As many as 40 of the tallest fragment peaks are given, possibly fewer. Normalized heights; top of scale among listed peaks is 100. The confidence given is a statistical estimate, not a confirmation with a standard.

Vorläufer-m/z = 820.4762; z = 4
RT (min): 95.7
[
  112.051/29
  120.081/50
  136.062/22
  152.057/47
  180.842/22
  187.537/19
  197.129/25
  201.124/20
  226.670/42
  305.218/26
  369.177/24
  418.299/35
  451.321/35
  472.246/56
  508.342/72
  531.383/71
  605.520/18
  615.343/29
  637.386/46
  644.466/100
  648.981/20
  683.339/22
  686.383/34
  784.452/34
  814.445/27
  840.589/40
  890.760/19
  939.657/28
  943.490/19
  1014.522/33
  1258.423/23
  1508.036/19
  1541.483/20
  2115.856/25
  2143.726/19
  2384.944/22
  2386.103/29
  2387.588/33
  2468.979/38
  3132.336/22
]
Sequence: (+304.21)-LLIPVVPGVDSLNSAM(+15.99)AASILLFEGK(+304.21)
ID confidence: highly likely
Molecular formula: C138[13C]14H254N30[15N]4O42S
Error: -3.0 ppm
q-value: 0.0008
Source protein: rRNA methyltransferase 3, mitochondrial (MRM3, Q9HC36)
Residues whose order the peaks leave open: P4-V5, P7-L22
Peak identities: 120.081 (immonium F), 369.177 (int(PGVD)), 418.299 (b1), 451.321 (y1), 508.342 (y2), 531.383 (b2), 637.386 (y3), 644.466 (b3), 784.452 (y4), 840.589 (b5), 939.657 (b6)

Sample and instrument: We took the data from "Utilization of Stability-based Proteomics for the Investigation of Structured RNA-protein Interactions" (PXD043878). The sample was obtained from Homo sapiens. Sample conditions: strain: LNCaP; material: nuclear lysate. Digestion enzyme: trypsin. Mass spectrometer: Orbitrap Exploris 480. Fragmentation method: HCD.